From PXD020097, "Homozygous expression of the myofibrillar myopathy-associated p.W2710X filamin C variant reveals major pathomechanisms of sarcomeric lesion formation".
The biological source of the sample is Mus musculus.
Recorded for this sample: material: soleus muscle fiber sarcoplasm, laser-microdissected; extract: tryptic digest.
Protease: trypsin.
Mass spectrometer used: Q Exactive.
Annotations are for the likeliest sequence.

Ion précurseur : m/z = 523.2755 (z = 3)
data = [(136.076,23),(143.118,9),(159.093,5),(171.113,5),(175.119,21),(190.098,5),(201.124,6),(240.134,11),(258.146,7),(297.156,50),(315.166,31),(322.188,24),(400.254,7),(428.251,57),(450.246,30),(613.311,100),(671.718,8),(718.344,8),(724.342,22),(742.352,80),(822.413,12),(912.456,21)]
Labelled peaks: Y immonium = 136.076 | internal GL-CO = 143.118 | internal GL = 171.113 | y1 = 175.119 | b2-H2O = 240.134 | b2 = 258.146 | b3-H2O = 297.156 | b3 = 315.166 | y2 = 322.188 | a4 = 400.254 | b4 = 428.251 | y3 = 450.246 | y4 = 613.311 | y5-H2O = 724.342 | y5 = 742.352 | y7 = 912.456
Proposed peptide: (+57.02)-VTGLVEGLEYQFR 75%